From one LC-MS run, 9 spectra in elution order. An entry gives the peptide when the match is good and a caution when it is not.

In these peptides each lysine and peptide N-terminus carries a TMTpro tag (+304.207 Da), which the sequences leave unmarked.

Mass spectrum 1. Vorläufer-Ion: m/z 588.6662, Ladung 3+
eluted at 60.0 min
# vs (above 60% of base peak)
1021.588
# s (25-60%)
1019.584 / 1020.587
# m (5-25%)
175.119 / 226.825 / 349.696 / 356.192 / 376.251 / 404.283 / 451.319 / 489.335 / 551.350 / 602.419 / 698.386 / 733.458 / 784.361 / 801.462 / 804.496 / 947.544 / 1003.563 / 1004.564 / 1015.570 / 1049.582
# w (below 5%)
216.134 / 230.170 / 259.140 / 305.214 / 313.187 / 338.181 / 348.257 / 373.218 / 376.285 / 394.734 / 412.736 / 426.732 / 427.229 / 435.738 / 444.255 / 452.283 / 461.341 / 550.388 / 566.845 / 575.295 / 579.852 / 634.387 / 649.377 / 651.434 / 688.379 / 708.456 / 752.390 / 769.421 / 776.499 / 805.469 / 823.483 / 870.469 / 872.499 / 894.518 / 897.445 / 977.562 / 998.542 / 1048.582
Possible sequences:
1. VFM(+15.99)ATAN(+0.98)GTVK (fairly confident)
Assigned peaks: 305.214 -> cleaved tag, 376.285 -> a1, 404.283 -> b1, 451.319 -> y1, 550.388 -> y2, 551.350 -> b2, 634.387 -> b3-CH4SO, 651.434 -> y3, 698.386 -> b3, 708.456 -> y4, 769.421 -> b4, 805.469 -> y5-H2O, 823.483 -> y5, 870.469 -> b5, 894.518 -> y6, 977.562 -> y7-H2O, 1049.582 -> y8-NH3

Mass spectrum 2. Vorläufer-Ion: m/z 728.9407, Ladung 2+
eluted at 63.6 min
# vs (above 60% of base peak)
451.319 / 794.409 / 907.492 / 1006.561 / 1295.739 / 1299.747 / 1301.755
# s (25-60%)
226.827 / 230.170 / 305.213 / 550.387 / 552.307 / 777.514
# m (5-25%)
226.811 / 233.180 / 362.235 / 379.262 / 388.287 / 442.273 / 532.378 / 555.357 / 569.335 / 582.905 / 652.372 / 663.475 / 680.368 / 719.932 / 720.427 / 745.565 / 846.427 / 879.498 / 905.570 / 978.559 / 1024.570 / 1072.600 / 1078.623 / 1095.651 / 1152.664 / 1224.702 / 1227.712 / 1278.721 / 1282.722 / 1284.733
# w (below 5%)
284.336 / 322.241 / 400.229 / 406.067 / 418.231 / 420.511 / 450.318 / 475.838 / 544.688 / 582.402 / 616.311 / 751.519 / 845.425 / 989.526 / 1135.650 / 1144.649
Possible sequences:
1. GW(+3.99)QNLVK (fairly confident)
Assigned peaks: 305.213 -> cleaved tag, 362.235 -> b1, 451.319 -> y1, 532.378 -> y2-H2O, 550.387 -> y2, 552.307 -> b2, 652.372 -> a3, 663.475 -> y3, 680.368 -> b3, 719.932 -> precursor-H2O^2, 720.427 -> precursor-NH3^2, 777.514 -> y4, 794.409 -> b4, 879.498 -> a5, 905.570 -> y5, 907.492 -> b5, 989.526 -> b6-NH3, 1006.561 -> b6, 1078.623 -> y6-NH3, 1095.651 -> y6

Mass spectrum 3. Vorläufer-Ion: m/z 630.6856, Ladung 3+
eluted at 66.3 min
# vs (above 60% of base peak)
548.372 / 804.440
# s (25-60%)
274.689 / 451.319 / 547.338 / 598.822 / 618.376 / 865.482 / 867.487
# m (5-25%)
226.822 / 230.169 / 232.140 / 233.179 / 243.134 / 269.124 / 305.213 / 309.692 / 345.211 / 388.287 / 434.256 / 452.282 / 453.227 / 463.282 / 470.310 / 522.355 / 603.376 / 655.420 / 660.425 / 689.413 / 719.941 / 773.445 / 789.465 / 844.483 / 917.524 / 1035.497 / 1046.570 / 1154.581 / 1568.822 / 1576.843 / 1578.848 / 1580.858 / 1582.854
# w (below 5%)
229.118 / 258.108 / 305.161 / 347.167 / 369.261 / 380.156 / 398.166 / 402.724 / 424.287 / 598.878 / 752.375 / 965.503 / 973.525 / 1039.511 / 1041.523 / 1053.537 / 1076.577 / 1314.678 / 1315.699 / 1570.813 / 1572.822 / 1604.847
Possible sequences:
1. EIAADLEAN(-17.03)GAPK (leaning)
Assigned peaks: 229.118 -> int DL, 243.134 -> int LE, 258.108 -> int AAD, 274.689 -> y2^2, 305.213 -> cleaved tag, 434.256 -> b1, 451.319 -> y1, 547.338 -> b2, 548.372 -> y2, 618.376 -> b3, 689.413 -> b4, 773.445 -> y5, 804.440 -> b5, 844.483 -> y6, 917.524 -> b6, 973.525 -> y7, 1046.570 -> b7

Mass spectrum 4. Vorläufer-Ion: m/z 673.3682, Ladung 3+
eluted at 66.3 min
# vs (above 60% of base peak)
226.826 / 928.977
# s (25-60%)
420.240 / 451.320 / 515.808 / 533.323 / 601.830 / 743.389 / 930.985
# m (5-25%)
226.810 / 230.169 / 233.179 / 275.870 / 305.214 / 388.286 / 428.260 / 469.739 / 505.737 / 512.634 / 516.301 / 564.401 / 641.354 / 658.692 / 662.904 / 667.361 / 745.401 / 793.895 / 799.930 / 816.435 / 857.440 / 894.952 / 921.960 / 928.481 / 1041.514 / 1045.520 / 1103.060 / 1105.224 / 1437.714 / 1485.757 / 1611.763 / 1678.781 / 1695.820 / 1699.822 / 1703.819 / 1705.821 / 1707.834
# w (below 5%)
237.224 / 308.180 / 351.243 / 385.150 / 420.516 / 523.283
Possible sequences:
1. DIPADGDTTIEIK with a sodium ion in place of a proton (+21.982 Da); the site is not settled (fairly confident)
Assigned peaks: 305.214 -> cleaved tag, 420.240 -> b1, 451.320 -> y1, 515.808 -> y6^2, 533.323 -> b2, 564.401 -> y2, 601.830 -> y8^2, 667.361 -> precursor-H2O^3, 743.389 -> y11^2, 799.930 -> y12^2, 816.435 -> b5, 1485.757 -> y11

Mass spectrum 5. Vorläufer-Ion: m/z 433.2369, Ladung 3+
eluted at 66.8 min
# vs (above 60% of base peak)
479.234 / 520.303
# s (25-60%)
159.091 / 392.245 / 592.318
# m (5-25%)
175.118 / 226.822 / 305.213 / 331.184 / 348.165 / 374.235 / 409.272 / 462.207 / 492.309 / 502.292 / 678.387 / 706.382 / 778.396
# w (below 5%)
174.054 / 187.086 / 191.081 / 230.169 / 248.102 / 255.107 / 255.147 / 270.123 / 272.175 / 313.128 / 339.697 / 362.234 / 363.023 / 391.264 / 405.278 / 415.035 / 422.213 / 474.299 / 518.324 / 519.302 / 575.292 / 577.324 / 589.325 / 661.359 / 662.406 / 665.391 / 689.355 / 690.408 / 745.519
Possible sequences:
1. SQWLGGW(+3.99)R (fairly confident)
Assigned peaks: 159.091 -> W immonium, 175.118 -> y1, 248.102 -> int GW(+3.99), 305.213 -> cleaved tag, 348.165 -> y2-NH3, 392.245 -> b1, 422.213 -> y3, 462.207 -> y4-NH3, 479.234 -> y4, 492.309 -> a2, 502.292 -> b2-H2O, 520.303 -> b2, 575.292 -> y5-NH3, 592.318 -> y5, 678.387 -> a3, 689.355 -> b3-NH3, 706.382 -> b3, 778.396 -> y6

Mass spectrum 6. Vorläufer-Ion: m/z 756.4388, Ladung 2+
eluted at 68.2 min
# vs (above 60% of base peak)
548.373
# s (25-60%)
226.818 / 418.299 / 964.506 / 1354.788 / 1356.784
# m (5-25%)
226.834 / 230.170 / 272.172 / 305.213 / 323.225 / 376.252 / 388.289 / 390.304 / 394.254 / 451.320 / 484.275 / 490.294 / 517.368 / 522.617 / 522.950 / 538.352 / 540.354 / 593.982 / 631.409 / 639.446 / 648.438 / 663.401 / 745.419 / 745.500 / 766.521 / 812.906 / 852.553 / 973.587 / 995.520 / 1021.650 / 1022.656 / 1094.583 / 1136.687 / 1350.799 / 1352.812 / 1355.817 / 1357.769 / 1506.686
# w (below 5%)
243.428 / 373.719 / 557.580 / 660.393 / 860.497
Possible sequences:
1. LVNW(+31.99)DPK (fairly confident)
Assigned peaks: 305.213 -> cleaved tag, 390.304 -> a1, 418.299 -> b1, 451.320 -> y1, 517.368 -> b2, 548.373 -> y2, 631.409 -> b3, 663.401 -> y3, 964.506 -> b5, 995.520 -> y5, 1094.583 -> y6

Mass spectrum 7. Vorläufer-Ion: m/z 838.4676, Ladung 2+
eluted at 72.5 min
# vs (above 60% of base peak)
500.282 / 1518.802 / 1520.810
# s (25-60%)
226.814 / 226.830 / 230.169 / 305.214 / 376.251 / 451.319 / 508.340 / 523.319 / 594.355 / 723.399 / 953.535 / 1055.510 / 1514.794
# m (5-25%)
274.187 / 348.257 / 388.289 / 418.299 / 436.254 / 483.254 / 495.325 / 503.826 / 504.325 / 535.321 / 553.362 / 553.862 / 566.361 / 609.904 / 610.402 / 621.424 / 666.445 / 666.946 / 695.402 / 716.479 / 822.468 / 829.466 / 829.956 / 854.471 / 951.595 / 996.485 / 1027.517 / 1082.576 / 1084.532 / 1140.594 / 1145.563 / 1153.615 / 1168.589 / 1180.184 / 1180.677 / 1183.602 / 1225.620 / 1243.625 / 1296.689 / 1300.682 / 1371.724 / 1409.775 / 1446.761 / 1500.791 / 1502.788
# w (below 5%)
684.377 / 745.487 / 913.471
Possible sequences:
1. AFAENW(+31.99)LGK (fairly confident)
Assigned peaks: 305.214 -> cleaved tag, 348.257 -> a1, 376.251 -> b1, 451.319 -> y1, 495.325 -> a2, 508.340 -> y2, 523.319 -> b2, 566.361 -> a3, 594.355 -> b3, 621.424 -> y3, 695.402 -> a4, 723.399 -> b4, 822.468 -> y4-NH3, 829.466 -> precursor-H2O^2, 829.956 -> precursor-NH3^2, 953.535 -> y5, 1027.517 -> a6, 1055.510 -> b6, 1082.576 -> y6, 1140.594 -> a7, 1153.615 -> y7, 1168.589 -> b7, 1225.620 -> b8, 1300.682 -> y8

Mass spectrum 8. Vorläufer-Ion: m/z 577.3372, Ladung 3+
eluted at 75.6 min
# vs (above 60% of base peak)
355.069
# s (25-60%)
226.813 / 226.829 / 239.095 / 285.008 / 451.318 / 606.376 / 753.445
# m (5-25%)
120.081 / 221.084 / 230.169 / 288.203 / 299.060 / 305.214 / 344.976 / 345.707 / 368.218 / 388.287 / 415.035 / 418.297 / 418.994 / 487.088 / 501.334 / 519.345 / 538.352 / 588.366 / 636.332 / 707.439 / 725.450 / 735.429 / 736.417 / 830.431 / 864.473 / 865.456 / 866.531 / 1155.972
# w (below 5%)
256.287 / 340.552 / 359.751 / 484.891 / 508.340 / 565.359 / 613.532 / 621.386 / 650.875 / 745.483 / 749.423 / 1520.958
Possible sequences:
1. ITSFIENT(-18.01)SK (fairly confident)
Assigned peaks: 120.081 -> F immonium, 305.214 -> cleaved tag, 368.218 -> y4^2, 418.297 -> b1, 451.318 -> y1, 501.334 -> b2-H2O, 519.345 -> b2, 538.352 -> y2, 588.366 -> b3-H2O, 606.376 -> b3, 621.386 -> y3, 725.450 -> a4, 735.429 -> y4, 753.445 -> b4, 864.473 -> y5, 866.531 -> b5

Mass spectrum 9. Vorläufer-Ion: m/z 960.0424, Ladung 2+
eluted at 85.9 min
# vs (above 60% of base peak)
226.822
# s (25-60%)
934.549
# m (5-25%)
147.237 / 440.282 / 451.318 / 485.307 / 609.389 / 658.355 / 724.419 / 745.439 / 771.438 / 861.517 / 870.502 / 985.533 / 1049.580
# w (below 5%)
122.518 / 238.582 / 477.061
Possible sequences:
1. YW(+3.99)LVDPLDGTK (fairly confident)
Assigned peaks: 440.282 -> a1, 451.318 -> y1, 609.389 -> y3, 658.355 -> b2, 724.419 -> y4, 771.438 -> b3, 870.502 -> b4, 934.549 -> y6, 985.533 -> b5, 1049.580 -> y7

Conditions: The proteins were cleaved with trypsin. The peptides were measured on Orbitrap Fusion Lumos.